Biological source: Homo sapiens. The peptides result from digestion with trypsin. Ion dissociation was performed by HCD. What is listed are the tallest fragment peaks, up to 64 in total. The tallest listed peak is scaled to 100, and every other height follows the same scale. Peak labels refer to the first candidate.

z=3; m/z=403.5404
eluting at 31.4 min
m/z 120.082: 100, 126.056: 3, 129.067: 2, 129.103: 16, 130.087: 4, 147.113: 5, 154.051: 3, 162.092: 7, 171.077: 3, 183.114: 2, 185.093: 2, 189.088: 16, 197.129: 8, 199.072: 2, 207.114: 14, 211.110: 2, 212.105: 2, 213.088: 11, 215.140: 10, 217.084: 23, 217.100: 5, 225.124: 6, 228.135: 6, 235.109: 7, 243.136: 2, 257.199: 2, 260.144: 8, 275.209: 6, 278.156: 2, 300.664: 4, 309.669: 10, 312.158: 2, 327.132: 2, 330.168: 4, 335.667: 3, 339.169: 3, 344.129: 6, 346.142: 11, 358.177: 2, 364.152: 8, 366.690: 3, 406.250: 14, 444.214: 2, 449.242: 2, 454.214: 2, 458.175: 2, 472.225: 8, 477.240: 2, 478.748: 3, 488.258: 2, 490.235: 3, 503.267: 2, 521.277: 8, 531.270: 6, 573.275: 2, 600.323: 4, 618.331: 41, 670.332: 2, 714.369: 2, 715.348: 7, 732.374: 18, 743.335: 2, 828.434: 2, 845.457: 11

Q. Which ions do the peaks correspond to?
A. 120.082 is imm(F), 618.331 is y5, 217.084 is internal SE, 732.374 is y6, 189.088 is internal SE-CO, 129.103 is y1-H2O, 207.114 is a2, 406.250 is y3, 845.457 is y7, 346.142 is b3-H2O, 213.088 is internal PD, 309.669 is y5++, 215.140 is internal EI-CO, 521.277 is y4, 364.152 is b3, 472.225 is internal PDMK, 260.144 is internal MK, 235.109 is b2, 715.348 is y6-NH3, 228.135 is internal IN, 225.124 is internal EI-H2O, 344.129 is internal PDM, 275.209 is y2, 531.270 is y9++, 147.113 is y1, 217.100 is b2-H2O, 300.664 is y5-H2O++, 600.323 is y5-H2O, 130.087 is y1-NH3, 330.168 is internal SEI, 478.748 is y8-H2O++, 366.690 is y6++, 199.072 is internal SE-H2O, 503.267 is y4-H2O, 449.242 is a4, 458.175 is internal NPDM, 358.177 is y6-NH3++, 243.136 is internal EI, 714.369 is y6-H2O, 212.105 is internal NP, 185.093 is internal PD-CO, 573.275 is b5-H2O, 257.199 is y2-H2O, 477.240 is b4, 828.434 is y7-NH3, 327.132 is internal NPD, 444.214 is internal SEIN, 312.158 is internal SEI-H2O

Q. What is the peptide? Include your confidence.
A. FSEINPDMKK
Certainty: firm